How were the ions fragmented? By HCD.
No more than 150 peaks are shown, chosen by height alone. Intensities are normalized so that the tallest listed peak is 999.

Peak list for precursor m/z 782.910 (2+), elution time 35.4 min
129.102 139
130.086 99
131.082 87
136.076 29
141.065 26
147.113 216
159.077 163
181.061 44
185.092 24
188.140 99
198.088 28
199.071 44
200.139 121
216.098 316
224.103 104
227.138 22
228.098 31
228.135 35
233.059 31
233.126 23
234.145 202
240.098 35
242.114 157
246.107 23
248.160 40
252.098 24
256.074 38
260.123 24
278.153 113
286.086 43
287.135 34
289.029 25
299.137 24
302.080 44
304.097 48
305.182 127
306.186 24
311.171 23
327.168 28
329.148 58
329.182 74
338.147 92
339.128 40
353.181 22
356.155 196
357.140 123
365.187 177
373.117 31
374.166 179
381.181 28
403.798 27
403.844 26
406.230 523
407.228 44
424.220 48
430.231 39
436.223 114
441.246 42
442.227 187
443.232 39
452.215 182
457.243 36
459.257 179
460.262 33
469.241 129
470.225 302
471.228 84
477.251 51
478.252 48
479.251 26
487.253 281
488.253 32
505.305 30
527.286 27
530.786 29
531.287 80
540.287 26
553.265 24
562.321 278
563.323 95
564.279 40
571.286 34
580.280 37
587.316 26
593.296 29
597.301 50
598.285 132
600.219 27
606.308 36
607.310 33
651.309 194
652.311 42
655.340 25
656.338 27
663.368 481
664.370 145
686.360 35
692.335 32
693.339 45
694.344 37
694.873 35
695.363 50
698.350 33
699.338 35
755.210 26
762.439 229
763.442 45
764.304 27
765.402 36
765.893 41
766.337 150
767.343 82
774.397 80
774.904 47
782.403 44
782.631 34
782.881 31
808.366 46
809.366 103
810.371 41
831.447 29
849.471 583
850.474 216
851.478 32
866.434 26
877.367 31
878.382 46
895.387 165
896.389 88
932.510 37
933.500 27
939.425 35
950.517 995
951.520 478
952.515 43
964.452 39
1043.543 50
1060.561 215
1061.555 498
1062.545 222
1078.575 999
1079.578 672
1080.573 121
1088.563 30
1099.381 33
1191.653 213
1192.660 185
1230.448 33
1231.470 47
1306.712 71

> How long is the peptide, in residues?
The peptide has 16 residues.

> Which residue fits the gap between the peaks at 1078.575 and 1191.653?
Gap of 113.078 observed, consistent with residue mass 113.084 for leucine or isoleucine (L/I).

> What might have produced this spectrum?
GTTNIQTSVTGVTASK
ID confidence: almost certain

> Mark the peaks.
129.102 = y1-H2O | 130.086 = y1-NH3 | 131.082 = a2 | 141.065 = b2-H2O | 147.113 = y1 | 159.077 = b2 | 198.088 = int. TN-H2O | 200.139 = int. NI-CO | 216.098 = int. TN | 228.135 = int. NI | 234.145 = y2 | 242.114 = b3-H2O | 260.123 = b3 | 305.182 = y3 | 306.186 = y3 isotope | 311.171 = int. TNI-H2O | 329.182 = int. TNI | 356.155 = b4-H2O | 357.140 = b4-NH3 | 374.166 = b4 | 406.230 = y4 | 430.231 = int. TTNI | 457.243 = int. TNIQ | 459.257 = a5 | 460.262 = a5 isotope | 469.241 = b5-H2O | 470.225 = b5-NH3 | 471.228 = b5-NH3 isotope | 487.253 = b5 | 488.253 = b5 isotope | 530.786 = y11-H2O++ | 562.321 = y6 | 563.323 = y6 isotope | 597.301 = b6-H2O | 598.285 = b6-NH3 | 663.368 = y7 | 664.370 = y7 isotope | 694.873 = y14-H2O++ | 695.363 = y14-NH3++ | 698.350 = b7-H2O | 699.338 = b7-NH3 | 762.439 = y8 | 763.442 = y8 isotope | 774.397 = precursor-NH3++ | 774.904 = precursor-NH3++ isotope | 849.471 = y9 | 850.474 = y9 isotope | 851.478 = y9 2nd isotope | 932.510 = y10-H2O | 950.517 = y10 | 951.520 = y10 isotope | 952.515 = y10 2nd isotope | 1060.561 = y11-H2O | 1061.555 = y11-NH3 | 1078.575 = y11 | 1079.578 = y11 isotope | 1080.573 = y11 2nd isotope | 1191.653 = y12 | 1192.660 = y12 isotope

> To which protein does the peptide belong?
Chromodomain Y-like protein (CDYL, Q9Y232), residues 297 to 312.

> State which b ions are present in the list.
b2, b3, b4 and b5.

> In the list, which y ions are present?
y1, y2, y3, y4, y6, y7, y8, y9, y10, y11 and y12.